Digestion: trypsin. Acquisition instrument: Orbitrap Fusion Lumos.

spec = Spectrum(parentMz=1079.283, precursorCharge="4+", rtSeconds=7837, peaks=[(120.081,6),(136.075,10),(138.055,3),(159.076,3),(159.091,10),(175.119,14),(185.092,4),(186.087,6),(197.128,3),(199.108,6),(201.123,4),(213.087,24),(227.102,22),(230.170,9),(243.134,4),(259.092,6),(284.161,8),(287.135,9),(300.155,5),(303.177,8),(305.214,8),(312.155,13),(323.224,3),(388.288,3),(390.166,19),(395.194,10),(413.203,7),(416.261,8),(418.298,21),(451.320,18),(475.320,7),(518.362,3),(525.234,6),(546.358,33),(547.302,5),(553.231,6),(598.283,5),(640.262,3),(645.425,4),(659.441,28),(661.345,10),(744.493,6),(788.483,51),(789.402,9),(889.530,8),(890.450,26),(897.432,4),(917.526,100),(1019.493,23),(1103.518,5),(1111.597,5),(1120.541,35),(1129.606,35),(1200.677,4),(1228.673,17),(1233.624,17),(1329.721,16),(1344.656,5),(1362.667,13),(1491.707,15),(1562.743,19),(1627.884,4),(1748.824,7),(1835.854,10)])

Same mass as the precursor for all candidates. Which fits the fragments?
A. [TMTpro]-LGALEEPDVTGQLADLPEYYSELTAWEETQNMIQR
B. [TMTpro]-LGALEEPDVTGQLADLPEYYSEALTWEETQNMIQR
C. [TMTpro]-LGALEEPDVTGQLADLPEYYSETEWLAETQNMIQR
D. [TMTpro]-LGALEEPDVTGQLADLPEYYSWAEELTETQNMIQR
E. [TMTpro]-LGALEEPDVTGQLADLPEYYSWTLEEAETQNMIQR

Option D.

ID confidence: 0.99
Matched peaks: immonium Y (136.075) | int. TG (159.076) | immonium W (159.091) | y1 (175.119) | int. PD-CO (185.092) | int. GQ (186.087) | int. EP-CO (199.108) | int. VT (201.123) | int. PD (213.087) | int. EP (227.102) | int. LE (243.134) | int. EE (259.092) | int. TGQ (287.135) | int. LAD (300.155) | y2 (303.177) | cleaved tag (305.214) | int. PDV (312.155) | int. PEY (390.166) | int. PDVT (413.203) | y3 (416.261) | b1 (418.298) | b2 (475.320) | a3 (518.362) | b3 (546.358) | y4 (547.302) | int. PEYY (553.231) | int. PDVTGQ (598.283) | int. PEYYS (640.262) | b4 (659.441) | y5 (661.345) | b5 (788.483) | y6 (789.402) | a6 (889.530) | y7 (890.450) | b6 (917.526) | y8 (1019.493) | y9-NH3 (1103.518) | b8-H2O (1111.597) | y9 (1120.541) | b8 (1129.606) | a9 (1200.677) | b9 (1228.673) | y10 (1233.624) | b10 (1329.721) | y11-H2O (1344.656) | y11 (1362.667) | y12 (1491.707) | y13 (1562.743) | b13 (1627.884) | y14 (1748.824) | y15 (1835.854)